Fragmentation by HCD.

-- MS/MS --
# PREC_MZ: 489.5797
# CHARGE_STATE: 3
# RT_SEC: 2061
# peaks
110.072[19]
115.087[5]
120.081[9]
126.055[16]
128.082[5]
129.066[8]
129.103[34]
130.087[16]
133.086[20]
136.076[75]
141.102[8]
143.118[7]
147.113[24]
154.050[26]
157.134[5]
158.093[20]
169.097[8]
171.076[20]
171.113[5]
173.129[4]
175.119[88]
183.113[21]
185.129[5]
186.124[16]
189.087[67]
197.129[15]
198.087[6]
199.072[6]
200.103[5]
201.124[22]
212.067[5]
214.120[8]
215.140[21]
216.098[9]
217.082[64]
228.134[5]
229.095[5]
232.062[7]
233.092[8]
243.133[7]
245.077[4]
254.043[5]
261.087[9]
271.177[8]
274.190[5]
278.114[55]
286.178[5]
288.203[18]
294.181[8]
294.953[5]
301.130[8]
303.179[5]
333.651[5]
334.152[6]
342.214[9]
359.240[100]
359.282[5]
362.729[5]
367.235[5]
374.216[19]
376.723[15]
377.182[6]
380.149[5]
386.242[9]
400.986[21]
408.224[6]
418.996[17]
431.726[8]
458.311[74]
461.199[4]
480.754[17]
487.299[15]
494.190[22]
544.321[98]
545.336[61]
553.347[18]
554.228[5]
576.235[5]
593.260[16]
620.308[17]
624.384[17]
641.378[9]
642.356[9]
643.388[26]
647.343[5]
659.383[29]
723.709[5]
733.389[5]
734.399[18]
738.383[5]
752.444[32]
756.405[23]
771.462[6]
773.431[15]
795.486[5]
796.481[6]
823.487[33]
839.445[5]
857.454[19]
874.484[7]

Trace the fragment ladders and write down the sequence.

The precursor at m/z 489.5797, charge 3+, has a neutral mass of 1465.717 Da.

y ions, from the C-terminus, starting at water plus a proton (19.018):
y1 175.119: +156.101 = R
y2 288.203: +113.084 = L/I
y3 359.240: +71.037 = A
y4 458.311: +99.071 = V
y5 545.336: +87.025 = S
y6 659.383: +114.047 = N
y7 773.431: +114.048 = N
y8 874.484: +101.053 = T
Last y ion to MH+: 592.24 = an open gap

Reading from the N-terminal end, the b series starts at a proton (1.007):
b2 217.082: +216.075 = a mass that would fit D + T, or E + S
b3 380.149: +163.067 = Y
b4 494.190: +114.041 = N
b5 593.260: +99.070 = V

Result: [216.075 Da]YNVTNNSVALR, incomplete where a mass is shown. Mass does not tell L from I, so L stands for either.

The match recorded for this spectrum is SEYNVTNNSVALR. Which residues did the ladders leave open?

216.075 Da is SE, whose residues add up to 216.075.
Peptide mass: 1465.716 Da (calculated).

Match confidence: 99%
Fragment matches: [(175.119, "y1 +R"), (288.203, "y2 +L"), (359.240, "y3 +A"), (458.311, "y4 +V"), (545.336, "y5 +S"), (659.383, "y6 +N"), (773.431, "y7 +N"), (874.484, "y8 +T"), (217.082, "b2 +SE"), (380.149, "b3 +Y"), (494.190, "b4 +N"), (593.260, "b5 +V"), (158.093, "y1-NH3"), (271.177, "y2-NH3"), (342.214, "y3-NH3"), (641.378, "y6-H2O"), (642.356, "y6-NH3"), (756.405, "y7-NH3"), (857.454, "y8-NH3"), (199.072, "b2-H2O"), (576.235, "b5-NH3"), (189.087, "a2"), (143.118, "internal-VA-CO"), (157.134, "internal-AL-CO"), (171.113, "internal-VA"), (173.129, "internal-VT-CO"), (183.113, "internal-VT-H2O"), (185.129, "internal-AL"), (186.124, "internal-NV-CO"), (198.087, "internal-TN-H2O"), (201.124, "internal-VT"), (214.120, "internal-NV"), (216.098, "internal-TN"), (229.095, "internal-NN"), (278.114, "internal-YN"), (377.182, "internal-YNV"), (136.076, "Y immonium")]